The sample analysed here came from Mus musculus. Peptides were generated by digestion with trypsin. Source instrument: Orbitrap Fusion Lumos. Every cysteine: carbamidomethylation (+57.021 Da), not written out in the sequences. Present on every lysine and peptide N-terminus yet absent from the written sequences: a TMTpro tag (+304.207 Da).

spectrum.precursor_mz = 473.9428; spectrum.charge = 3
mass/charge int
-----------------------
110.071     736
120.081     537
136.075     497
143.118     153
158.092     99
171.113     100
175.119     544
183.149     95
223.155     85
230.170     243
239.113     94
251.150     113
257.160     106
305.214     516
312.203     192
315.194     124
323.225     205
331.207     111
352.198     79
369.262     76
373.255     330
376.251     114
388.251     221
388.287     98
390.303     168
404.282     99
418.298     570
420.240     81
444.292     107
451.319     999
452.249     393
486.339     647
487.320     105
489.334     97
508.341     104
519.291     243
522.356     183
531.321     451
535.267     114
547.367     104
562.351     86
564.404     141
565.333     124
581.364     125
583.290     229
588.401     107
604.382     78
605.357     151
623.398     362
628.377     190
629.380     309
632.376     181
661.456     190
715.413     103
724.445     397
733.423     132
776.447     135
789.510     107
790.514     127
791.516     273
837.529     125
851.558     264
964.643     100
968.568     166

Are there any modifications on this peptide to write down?
Yes, the peptide has oxidation on M1.

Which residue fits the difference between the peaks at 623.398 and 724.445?
Gap of 101.047 observed, consistent with residue mass 101.048 for threonine (T).

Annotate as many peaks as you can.
175.119 -> y1 | 373.255 -> y3 | 486.339 -> y4 | 623.398 -> y5 | 312.203 -> y5++ | 724.445 -> y6 | 837.529 -> y7 | 968.568 -> y8 | 452.249 -> b1 | 583.290 -> b2 | 158.092 -> y1-NH3 | 257.160 -> y2-NH3 | 519.291 -> b2-CH4SO | 632.376 -> b3-CH4SO | 733.423 -> b4-CH4SO | 352.198 -> internal LTH | 110.071 -> Imm-H | 305.214 -> tag ion

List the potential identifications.
M(ox)MLTHLVVR [very high, 99%]

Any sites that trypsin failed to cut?
No site was missed.

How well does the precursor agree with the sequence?
The deviation from the calculated m/z of 473.9427 is +0.2 ppm.

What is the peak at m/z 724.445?
That's y6 at m/z 724.445, in other words the last 6 residues (THLVVR), charge 1+.